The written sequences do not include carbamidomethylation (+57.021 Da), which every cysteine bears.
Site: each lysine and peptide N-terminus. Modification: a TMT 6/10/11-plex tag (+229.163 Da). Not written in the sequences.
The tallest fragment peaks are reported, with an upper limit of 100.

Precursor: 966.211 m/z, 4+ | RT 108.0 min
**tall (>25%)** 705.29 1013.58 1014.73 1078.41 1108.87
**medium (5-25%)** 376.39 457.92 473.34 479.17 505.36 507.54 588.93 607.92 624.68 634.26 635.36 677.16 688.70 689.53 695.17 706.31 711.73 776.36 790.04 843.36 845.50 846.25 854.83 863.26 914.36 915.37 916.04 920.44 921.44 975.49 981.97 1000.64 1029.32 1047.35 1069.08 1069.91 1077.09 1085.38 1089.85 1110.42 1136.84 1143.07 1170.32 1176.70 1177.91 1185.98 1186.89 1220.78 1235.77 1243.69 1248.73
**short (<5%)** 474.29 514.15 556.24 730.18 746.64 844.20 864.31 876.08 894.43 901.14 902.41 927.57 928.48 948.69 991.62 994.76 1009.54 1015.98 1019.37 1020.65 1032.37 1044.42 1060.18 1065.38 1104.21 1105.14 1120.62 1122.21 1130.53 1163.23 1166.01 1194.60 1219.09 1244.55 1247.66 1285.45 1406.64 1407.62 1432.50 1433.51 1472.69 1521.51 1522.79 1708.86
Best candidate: NVLSSLAVYAEDSEPES[Phospho]DGEAGIEAVGSAAEEK, probability 80%; alternatively NVLSSLAVYAEDS[Phospho]EPESDGEAGIEAVGSAAEEK, probability 10%; alternatively NVLSSLAVYAEDSEPESDGEAGIEAVGS[Phospho]AAEEK, probability 5%
Positional isomers that this scan does not fully resolve.
Source protein: SAP30-binding protein (SAP30BP, Q9UHR5)
Protein positions: 6-38
Species: Homo sapiens
Observed mass: 3860.815 Da
Peak assignments for the first candidate: y1+ 376.39 | y2+ 505.36 | y3+ 634.26 | y4+ 705.29 | y5+ 776.36 | y7+ 920.44 | y8+ 1019.37 | y19++ 1078.41 | y21++ 1185.98 | y22++ 1243.69 | b3+ 556.24 | b6+ 843.36 | b7+ 914.36 | b8+ 1013.58 | b8++ 507.54 | b9+ 1176.70 | b9++ 588.93 | b10+ 1247.66 | b13++ 790.04 | b18++ 1108.87 | y6-H2O+ 845.50 | y7-H2O+ 902.41 | y17-H3PO4++ 916.04 | y19-H2O++ 1069.08 | y22-H3PO4++ 1194.60 | y3+ M+1 635.36 | y4+ M+1 706.31 | y7+ M+1 921.44 | b8+ M+1 1014.73

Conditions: The biological source of the sample is Homo sapiens. Recorded for this sample: strain: HEK293T; material: cells; extract: phosphopeptide enrichment (Fe-NTA); fraction: 5. The sample was digested using trypsin. Tandem mass spectra were obtained on Orbitrap Fusion Lumos by means of CID fragmentation. Fragments were measured at unit resolution, so match them within 0.5 m/z.